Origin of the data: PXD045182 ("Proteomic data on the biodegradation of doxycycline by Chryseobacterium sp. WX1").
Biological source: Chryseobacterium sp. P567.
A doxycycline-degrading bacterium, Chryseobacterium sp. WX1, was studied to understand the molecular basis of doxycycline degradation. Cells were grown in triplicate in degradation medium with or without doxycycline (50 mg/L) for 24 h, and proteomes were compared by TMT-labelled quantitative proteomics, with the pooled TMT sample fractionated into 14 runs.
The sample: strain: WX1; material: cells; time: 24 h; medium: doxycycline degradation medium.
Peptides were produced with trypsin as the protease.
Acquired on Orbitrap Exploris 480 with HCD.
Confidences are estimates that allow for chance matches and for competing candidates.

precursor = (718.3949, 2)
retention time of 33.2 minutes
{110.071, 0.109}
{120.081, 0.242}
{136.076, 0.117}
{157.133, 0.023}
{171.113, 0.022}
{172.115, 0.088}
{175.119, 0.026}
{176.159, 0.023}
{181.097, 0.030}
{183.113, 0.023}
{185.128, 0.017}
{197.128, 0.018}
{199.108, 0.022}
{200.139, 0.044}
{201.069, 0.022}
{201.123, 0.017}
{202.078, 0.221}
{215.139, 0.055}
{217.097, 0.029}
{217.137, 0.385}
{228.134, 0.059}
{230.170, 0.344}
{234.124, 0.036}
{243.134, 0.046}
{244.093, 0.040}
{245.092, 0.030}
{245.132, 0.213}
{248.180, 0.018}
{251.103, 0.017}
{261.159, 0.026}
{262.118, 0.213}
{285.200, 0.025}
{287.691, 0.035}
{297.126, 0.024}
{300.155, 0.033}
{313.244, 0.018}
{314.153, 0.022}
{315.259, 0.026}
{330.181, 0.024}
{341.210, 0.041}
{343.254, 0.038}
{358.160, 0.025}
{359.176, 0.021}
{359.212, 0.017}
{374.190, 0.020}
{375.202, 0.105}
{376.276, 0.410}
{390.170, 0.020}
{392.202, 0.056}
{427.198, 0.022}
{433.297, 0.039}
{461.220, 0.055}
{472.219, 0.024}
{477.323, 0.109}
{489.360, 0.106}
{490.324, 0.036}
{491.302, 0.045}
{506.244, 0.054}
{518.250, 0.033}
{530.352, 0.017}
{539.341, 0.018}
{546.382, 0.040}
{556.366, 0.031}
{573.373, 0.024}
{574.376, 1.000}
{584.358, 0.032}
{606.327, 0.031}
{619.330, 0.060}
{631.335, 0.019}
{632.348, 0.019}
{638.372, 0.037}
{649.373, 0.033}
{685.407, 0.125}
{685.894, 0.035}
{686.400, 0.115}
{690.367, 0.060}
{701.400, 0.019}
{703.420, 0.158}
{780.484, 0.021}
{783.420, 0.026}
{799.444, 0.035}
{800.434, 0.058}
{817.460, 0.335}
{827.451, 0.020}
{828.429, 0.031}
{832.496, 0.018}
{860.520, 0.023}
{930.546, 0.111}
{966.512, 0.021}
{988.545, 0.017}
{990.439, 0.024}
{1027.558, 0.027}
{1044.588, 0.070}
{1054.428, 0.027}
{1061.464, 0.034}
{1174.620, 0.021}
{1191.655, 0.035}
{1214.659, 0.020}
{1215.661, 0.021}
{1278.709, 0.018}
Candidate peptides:
* MIFNLNEPTK(tmt) | 65%
* MLFNLNEPTK(tmt) | 30%
The sequence fits with Ile and with Leu.
Ion assignments under the best match: 574.376: y3; 376.276: y1; 217.137: a2; 230.170: tag ion; 817.460: y5; 120.081: immonium F; 245.132: b2; 262.118: internal FN; 703.420: y4; 685.407: y4-H2O; 930.546: y6; 477.323: y2; 375.202: internal IFN; 1044.588: y7; 619.330: b5; 228.134: internal NL; 800.434: y5-NH3; 392.202: b3; 506.244: b4; 200.139: internal NL-CO; 244.093: internal NE; 234.124: internal FN-CO; 1191.655: y8; 799.444: y5-H2O; 556.366: y3-H2O; 181.097: internal PT-H2O; 1027.558: y7-NH3; 261.159: internal IF; 171.113: internal PT-CO; 199.108: internal PT; 1174.620: y8-NH3; 374.190: b3-H2O